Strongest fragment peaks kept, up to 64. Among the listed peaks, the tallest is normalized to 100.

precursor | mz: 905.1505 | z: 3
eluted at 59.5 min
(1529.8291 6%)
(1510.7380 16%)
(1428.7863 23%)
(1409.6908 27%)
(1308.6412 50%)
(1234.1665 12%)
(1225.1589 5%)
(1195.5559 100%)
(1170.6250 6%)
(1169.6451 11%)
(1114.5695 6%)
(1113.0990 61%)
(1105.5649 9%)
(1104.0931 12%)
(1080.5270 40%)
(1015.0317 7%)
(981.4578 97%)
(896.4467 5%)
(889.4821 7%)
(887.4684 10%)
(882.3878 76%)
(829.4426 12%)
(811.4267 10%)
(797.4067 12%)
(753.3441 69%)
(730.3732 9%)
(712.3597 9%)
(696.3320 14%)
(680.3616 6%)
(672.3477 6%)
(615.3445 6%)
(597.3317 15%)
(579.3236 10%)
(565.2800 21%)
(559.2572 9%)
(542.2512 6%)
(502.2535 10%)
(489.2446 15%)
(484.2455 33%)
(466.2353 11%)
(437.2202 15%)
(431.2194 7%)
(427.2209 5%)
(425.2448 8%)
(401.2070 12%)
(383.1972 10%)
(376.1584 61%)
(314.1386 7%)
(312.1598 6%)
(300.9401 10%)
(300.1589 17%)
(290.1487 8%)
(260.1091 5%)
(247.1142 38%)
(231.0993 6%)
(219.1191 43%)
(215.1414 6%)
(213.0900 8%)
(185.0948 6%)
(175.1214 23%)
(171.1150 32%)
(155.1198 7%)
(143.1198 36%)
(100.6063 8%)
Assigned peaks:
| m/z | ion |
|---|---|
| 175.1214 | y1 +R |
| 889.4821 | y8 |
| 1105.5649 | y10 +TD |
| 1428.7863 | y13 +PLL |
| 1529.8291 | y14 +T |
| 1015.0317 | y19^2 |
| 1113.0990 | y21^2 +PV |
| 1169.6451 | y22^2 +L |
| 1234.1665 | y23^2 +E |
| 247.1142 | b2 +M(ox)V |
| 376.1584 | b3 +E |
| 489.2446 | b4 +L |
| 730.3732 | y6-NH3 |
| 1104.0931 | y21-H2O^2 |
| 1225.1589 | y23-H2O^2 |
| 312.1598 | b3-CH4SO |
| 425.2448 | b4-CH4SO |
| 219.1191 | a2 |
Proposed peptide: M(ox)VELPVSGAFHTPLLTDAATQLTER (high)
Mods: oxidation on M1 | Matched intensity: 29% | Backbone bonds with an ion: 9 of 24 | Stretches of unproven order: M1-V2, P5-V6, S7-H11, P13-L15, T16-D17, A18-E24
Another precursor seems to contribute: GIETTLDVVEGMQFDR [z=2] - b2 171.1150, y2 290.1487, b3 300.1589, b4 401.2070, y3 437.2202, b5 502.2535, y4 565.2800, b6 615.3445, y6 753.3441, b8 829.4426, y7 882.3878, y8 981.4578, y9 1080.5270, y10 1195.5559, y11 1308.6412, y12 1409.6908, y13 1510.7380

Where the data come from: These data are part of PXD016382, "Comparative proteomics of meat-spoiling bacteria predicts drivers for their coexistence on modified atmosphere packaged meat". Experimental condition: material: bacterial cells; medium: meat simulation medium; time: exponential growth phase. Proteins were subjected to digestion with trypsin. Recorded with HCD fragmentation (instrument: Q Exactive HF-X).